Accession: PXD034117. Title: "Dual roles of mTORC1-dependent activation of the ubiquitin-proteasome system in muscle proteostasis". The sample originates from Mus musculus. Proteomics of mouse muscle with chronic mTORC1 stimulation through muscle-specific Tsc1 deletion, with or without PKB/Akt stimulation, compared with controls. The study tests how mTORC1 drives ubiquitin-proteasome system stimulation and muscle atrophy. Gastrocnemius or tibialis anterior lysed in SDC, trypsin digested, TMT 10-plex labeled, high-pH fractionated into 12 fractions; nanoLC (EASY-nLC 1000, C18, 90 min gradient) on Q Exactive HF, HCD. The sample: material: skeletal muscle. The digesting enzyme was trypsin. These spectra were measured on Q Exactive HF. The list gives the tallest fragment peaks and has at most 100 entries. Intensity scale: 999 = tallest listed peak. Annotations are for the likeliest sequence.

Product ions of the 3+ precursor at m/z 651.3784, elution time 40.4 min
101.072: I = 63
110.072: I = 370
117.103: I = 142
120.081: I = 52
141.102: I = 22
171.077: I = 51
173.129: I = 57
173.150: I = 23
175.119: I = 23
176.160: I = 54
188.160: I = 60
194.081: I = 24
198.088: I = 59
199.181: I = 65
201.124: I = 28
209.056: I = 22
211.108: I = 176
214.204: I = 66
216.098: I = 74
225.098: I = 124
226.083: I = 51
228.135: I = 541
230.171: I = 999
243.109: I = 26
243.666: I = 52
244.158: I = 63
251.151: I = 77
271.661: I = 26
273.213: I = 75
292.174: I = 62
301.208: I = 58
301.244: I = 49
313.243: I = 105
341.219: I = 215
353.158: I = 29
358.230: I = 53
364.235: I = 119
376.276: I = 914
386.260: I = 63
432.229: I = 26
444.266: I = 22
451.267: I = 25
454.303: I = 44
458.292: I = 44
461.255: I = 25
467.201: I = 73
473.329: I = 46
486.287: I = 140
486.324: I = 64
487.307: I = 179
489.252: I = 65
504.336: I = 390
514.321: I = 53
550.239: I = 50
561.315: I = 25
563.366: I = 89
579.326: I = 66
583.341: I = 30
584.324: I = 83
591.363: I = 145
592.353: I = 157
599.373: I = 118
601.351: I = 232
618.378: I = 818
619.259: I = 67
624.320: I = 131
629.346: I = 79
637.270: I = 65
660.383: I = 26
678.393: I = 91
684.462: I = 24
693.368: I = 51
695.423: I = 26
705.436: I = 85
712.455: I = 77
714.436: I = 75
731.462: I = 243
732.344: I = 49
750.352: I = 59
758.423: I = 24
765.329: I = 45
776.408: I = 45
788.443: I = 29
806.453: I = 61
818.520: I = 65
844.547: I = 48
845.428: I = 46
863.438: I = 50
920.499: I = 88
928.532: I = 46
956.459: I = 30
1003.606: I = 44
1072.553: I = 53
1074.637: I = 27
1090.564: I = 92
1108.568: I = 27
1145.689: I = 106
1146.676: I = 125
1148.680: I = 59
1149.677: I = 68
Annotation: 376.28: y1, 504.34: y2, 618.38: y3, 731.46: y4, 844.55: y5, 1146.68: y8, 228.14: b2, 341.22: b3, 454.30: b4, 591.36: b5, 678.39: b6, 806.45: b7, 920.50: b8, 1108.57: b10, 486.32: y2-H2O, 487.31: y2-NH3, 244.16: y2-NH3 2+, 601.35: y3-NH3, 714.44: y4-NH3, 211.11: b2-NH3, 660.38: b6-H2O, 788.44: b7-H2O, 1090.56: b10-H2O, 563.37: a5, 173.13: internal SL-CO, 198.09: internal SQ-H2O, 201.12: internal SL, 216.10: internal SQ, 225.10: internal HS, 243.11: internal QN, 251.15: internal LH, 353.16: internal HSQ, 364.24: internal LLH, 451.27: internal LLHS, 467.20: internal HSQN, 101.07: immonium Q, 110.07: immonium H, 230.17: intact tag
Best hit: VQLLHSQNTSLINQK[+229.1629]
Assignment confidence: 0.99
Competing matches: n/a
Molecular formula: C82[13C]4H147N24[15N]O26
Theoretical neutral mass: 1951.1054 Da
Explained intensity: 66%
Bond coverage: 12 of 14
Precursor neutral mass: 1951.113 Da
Order taken from the database: V1-Q2, T9-S10